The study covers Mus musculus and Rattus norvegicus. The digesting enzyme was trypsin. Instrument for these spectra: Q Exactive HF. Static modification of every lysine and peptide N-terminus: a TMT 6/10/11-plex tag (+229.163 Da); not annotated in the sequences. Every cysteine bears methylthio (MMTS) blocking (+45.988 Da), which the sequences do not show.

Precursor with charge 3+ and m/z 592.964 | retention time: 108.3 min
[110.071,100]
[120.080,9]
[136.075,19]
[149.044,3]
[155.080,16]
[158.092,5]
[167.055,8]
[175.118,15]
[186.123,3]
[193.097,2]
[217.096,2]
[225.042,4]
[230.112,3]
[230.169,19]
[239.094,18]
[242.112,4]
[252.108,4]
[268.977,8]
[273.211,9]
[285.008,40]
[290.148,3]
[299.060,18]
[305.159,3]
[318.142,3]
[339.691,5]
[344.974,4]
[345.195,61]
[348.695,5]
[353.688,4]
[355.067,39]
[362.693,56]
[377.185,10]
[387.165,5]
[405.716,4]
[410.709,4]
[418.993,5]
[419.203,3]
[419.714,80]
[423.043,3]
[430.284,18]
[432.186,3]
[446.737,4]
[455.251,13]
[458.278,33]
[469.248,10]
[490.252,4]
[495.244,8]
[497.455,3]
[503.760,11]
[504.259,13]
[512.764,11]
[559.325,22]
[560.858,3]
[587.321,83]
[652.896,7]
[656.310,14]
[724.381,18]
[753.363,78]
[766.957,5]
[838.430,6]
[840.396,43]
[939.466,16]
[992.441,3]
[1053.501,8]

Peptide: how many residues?
It contains 13 residues.

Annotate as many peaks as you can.
y1 = 175.118; y5 = 656.310; y6 = 753.363; y6++ = 377.185; y7 = 840.396; y8 = 939.466; y9 = 1053.501; b1 = 345.195; b2 = 458.278; b3 = 587.321; b4 = 724.381; b4++ = 362.693; b5++ = 419.714; b6++ = 469.248; b7++ = 512.764; y1-NH3 = 158.092; y2-NH3 = 305.159; y3-NH3 = 419.203; b4-H2O++ = 353.688; b5-H2O++ = 410.709; b7-H2O++ = 503.760; a2 = 430.284; a3 = 559.325; internal PG = 155.080; internal SPG = 242.112; internal HN = 252.108; internal PGY = 318.142; internal PGYN = 432.186; H immonium = 110.071; F immonium = 120.080; Y immonium = 136.075; cleaved tag = 230.169; b7-H2O++ isotope = 504.259

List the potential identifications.
DLEHNVSPGYNFR
Confidence: near certain, 99%